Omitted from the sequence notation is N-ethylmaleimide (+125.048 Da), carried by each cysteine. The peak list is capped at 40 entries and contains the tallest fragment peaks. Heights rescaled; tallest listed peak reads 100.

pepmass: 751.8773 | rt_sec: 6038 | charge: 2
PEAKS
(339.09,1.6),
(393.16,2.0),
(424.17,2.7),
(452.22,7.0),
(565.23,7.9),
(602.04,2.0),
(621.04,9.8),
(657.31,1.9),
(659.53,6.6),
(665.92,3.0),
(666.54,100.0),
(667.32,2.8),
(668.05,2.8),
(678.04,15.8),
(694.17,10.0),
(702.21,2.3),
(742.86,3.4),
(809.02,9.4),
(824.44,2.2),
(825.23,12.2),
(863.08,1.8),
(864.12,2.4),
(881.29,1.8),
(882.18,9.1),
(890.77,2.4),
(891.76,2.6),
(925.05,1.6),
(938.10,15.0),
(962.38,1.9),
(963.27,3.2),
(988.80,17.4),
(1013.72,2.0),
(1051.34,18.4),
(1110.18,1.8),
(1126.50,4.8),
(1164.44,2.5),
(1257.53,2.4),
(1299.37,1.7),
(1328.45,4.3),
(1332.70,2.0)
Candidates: {"VAPAIIEMGCFAR": "99%"}
Mods: only the fixed ones | Precursor mass error: -1.4 ppm | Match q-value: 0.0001 | Precursor neutral mass: 1501.740 Da
Peak identities: 666.54 [y11++]; 1051.34 [y8]; 678.04 [y5]; 938.10 [y7]; 825.23 [b8]; 694.17 [b7]; 621.04 [y4]; 809.02 [y6]; 882.18 [b9]; 565.23 [b6]; 452.22 [b5]; 1328.45 [b12]; 742.86 [prec-H2O++]; 424.17 [a5]; 1164.44 [y9]; 1257.53 [b11]; 864.12 [b9-H2O]; 702.21 [y12++]; 393.16 [y3]

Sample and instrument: Digestion of the proteins employed trypsin. Recorded with CID fragmentation (instrument: Orbitrap Fusion Lumos). Fragment m/z values are accurate only to about 0.5.